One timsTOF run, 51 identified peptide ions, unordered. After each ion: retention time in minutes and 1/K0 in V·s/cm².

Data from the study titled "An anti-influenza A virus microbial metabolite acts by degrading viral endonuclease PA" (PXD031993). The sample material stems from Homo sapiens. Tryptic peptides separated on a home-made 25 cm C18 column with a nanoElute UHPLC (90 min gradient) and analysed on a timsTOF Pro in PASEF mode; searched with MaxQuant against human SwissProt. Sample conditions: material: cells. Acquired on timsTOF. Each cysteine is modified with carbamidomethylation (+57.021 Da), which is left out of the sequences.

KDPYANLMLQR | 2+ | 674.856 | 35.1 min | 0.988
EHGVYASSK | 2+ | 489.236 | 6.8 min | 0.820
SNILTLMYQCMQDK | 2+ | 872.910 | 79.2 min | 1.161
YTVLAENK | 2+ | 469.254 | 17.0 min | 0.823
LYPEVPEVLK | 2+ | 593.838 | 54.3 min | 0.935
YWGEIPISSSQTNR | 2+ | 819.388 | 46.8 min | 1.063
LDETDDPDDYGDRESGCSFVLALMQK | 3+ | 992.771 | 72.7 min | 1.039
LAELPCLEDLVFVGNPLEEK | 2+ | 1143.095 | 88.8 min | 1.274
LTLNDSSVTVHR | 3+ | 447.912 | 24.4 min | 0.770
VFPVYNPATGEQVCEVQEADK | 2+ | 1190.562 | 52.0 min | 1.262
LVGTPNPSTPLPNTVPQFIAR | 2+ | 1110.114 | 67.3 min | 1.253
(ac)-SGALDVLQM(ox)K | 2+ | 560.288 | 54.5 min | 0.903
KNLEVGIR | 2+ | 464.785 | 14.4 min | 0.820
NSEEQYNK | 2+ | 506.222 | 6.8 min | 0.823
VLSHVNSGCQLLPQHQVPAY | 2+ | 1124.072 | 41.3 min | 1.257
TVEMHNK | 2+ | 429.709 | 4.0 min | 0.787
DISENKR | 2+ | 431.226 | 4.8 min | 0.786
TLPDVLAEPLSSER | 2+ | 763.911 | 58.9 min | 1.054
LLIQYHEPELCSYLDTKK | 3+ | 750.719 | 52.5 min | 0.997
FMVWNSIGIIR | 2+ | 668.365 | 77.1 min | 0.964
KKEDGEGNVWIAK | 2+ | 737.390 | 14.9 min | 0.992
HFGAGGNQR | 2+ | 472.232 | 6.6 min | 0.821
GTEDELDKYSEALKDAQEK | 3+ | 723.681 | 41.3 min | 0.989
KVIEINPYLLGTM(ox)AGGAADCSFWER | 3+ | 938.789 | 72.6 min | 1.010
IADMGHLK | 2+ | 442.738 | 12.8 min | 0.824
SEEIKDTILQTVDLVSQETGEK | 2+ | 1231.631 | 78.8 min | 1.306
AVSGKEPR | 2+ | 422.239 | 3.1 min | 0.811
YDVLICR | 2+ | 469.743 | 33.4 min | 0.825
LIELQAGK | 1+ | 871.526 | 25.6 min | 1.189
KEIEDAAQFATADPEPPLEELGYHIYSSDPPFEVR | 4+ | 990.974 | 78.3 min | 0.987
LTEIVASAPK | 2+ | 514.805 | 25.9 min | 0.857
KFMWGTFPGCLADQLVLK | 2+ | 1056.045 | 80.6 min | 1.238
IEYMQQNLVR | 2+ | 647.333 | 35.8 min | 0.944
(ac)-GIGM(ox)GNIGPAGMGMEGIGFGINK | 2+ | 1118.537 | 77.2 min | 1.245
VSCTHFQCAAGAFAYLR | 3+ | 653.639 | 50.0 min | 0.960
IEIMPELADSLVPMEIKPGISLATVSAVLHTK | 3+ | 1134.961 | 88.2 min | 1.197
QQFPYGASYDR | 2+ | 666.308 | 29.9 min | 0.957
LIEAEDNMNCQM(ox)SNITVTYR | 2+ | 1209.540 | 41.5 min | 1.282
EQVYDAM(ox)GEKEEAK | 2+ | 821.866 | 8.2 min | 1.107
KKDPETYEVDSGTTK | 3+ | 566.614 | 7.7 min | 0.835
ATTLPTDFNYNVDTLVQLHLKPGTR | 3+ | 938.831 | 69.8 min | 1.009
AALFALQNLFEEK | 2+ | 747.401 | 82.3 min | 1.054
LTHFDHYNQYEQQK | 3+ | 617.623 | 15.1 min | 0.858
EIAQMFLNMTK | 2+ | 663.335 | 66.3 min | 0.966
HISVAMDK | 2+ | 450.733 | 10.9 min | 0.801
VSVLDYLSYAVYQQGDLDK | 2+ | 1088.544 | 86.0 min | 1.244
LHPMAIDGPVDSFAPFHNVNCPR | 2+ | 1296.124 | 57.6 min | 1.334
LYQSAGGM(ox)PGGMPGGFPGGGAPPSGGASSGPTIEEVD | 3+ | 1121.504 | 61.5 min | 1.065
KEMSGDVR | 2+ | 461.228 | 6.7 min | 0.797
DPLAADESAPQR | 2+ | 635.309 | 16.5 min | 0.930
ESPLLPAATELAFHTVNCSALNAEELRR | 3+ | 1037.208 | 76.4 min | 1.215